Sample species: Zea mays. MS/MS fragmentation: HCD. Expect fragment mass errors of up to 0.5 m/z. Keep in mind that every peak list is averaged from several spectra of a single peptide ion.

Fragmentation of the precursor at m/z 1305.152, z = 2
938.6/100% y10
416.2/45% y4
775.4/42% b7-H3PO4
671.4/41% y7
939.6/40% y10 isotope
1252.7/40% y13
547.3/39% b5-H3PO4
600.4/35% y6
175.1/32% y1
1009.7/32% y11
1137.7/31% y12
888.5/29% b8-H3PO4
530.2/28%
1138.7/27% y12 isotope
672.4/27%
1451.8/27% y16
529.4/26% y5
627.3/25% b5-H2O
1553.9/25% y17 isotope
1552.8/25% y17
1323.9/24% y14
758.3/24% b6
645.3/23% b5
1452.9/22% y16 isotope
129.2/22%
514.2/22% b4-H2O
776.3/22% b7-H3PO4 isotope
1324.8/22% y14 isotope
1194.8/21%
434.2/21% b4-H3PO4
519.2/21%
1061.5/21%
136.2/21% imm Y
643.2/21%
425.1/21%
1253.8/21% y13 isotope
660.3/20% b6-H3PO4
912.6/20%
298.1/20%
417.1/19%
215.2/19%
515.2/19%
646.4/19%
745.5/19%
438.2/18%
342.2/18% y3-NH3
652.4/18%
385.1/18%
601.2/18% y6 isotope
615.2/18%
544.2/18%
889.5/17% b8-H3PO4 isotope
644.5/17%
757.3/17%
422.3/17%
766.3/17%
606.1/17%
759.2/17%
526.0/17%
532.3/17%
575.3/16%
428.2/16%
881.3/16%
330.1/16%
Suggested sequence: S(ph)YSNLLDLATGAADQAPAVAALGALR
Match confidence: weak, 50%
Next best: SYS(ph)NLLDLATGAADQAPAVAALGALR [weak, 45%]
The fragments leave the site open.